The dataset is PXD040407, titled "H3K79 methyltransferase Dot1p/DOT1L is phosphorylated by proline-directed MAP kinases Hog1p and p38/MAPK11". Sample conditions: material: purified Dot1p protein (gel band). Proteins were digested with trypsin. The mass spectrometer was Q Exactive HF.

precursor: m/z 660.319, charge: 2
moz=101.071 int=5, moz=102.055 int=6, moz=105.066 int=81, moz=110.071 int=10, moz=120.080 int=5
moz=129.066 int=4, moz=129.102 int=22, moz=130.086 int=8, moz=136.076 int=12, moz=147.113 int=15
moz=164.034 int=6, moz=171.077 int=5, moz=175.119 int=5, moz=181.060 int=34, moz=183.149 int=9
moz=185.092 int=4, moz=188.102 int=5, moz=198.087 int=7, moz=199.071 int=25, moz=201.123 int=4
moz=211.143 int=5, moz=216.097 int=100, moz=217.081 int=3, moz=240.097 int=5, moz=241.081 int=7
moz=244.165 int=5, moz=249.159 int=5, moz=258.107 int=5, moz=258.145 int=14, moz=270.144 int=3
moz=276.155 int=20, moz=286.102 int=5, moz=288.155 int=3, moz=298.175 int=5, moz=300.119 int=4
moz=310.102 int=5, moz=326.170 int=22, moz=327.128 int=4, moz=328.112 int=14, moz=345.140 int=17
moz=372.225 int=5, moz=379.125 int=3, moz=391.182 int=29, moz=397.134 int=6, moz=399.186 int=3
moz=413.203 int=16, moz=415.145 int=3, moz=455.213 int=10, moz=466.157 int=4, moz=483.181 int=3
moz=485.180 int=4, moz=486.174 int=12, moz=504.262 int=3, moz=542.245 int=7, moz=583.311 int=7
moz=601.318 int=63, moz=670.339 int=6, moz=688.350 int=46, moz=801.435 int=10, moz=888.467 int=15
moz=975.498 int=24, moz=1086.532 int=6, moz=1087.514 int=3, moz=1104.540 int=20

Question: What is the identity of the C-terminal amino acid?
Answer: K, that is, lysine.

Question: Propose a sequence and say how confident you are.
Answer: SQESSISPIDEK
Reliability: 99%

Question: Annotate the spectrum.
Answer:
101.071,imm. Q
102.055,imm. E
129.102,y1-H2O
130.086,y1-NH3
147.113,y1
183.149,int. PI-CO
185.092,int. SP
188.102,a2
198.087,b2-H2O
199.071,b2-NH3
201.123,int. SI
211.143,int. PI
216.097,b2
217.081,int. ES
240.097,int. QE-H2O
258.107,int. QE
258.145,y2-H2O
270.144,int. SSI-H2O
276.155,y2
288.155,int. SSI
298.175,int. ISP
326.170,int. PID
327.128,b3-H2O
328.112,b3-NH3
345.140,b3
391.182,y3
413.203,int. SPID
415.145,b4-NH3
455.213,int. PIDE
504.262,y4
583.311,y5-H2O
601.318,y5
670.339,y6-H2O
688.350,y6
801.435,y7
888.467,y8
975.498,y9
1086.532,y10-H2O
1087.514,y10-NH3
1104.540,y10

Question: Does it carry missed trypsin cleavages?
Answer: It has none.

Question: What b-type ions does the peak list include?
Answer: b2 and b3.

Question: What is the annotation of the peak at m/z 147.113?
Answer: At m/z 147.113 the ion is y1, which denotes the last residue (K), charge 1+.